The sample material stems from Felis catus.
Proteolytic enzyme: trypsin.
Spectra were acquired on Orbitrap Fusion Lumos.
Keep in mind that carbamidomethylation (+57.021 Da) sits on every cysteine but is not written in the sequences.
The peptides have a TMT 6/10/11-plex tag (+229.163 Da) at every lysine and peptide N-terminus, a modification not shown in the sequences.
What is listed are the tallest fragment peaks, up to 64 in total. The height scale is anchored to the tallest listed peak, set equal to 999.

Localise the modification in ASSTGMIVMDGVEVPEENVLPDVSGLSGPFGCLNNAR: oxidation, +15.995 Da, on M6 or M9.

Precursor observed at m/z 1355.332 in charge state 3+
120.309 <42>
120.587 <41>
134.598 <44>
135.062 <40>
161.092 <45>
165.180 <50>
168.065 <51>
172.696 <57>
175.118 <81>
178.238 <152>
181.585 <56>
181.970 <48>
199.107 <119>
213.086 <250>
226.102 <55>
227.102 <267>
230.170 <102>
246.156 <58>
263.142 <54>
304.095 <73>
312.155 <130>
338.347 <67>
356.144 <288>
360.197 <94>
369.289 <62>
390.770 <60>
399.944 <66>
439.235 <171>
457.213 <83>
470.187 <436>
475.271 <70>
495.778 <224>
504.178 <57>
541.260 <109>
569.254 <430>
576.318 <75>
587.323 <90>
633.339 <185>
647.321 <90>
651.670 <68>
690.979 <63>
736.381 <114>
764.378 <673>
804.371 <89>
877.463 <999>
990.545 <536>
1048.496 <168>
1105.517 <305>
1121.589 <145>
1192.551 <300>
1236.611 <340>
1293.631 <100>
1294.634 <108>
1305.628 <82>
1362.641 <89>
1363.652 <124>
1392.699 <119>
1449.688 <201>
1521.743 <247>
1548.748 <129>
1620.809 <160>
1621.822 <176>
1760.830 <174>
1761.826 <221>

A fit to b6 at 764.378 and b7 at 877.463 is obtained with M9 and not with M6. It sits on M9: ASSTGMIVM[Oxidation]DGVEVPEENVLPDVSGLSGPFGCLNNAR.

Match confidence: near certain
Peak annotations:
175.118	y1
230.170	cleaved tag
246.156	y2
312.155	internal-PDV
356.144	internal-PEE
360.197	y3
457.213	y4-NH3
470.187	internal-PEEN
475.271	b3
569.254	internal-PEENV
576.318	b4
587.323	y5
633.339	b5
736.381	a6
764.378	b6
804.371	y7
877.463	b7
1048.496	y9
1105.517	y10
1192.551	y11
1305.628	y12
1362.641	y13
1363.652	y13 M+1
1449.688	y14
1548.748	y15
1760.830	y17
1761.826	y17 M+1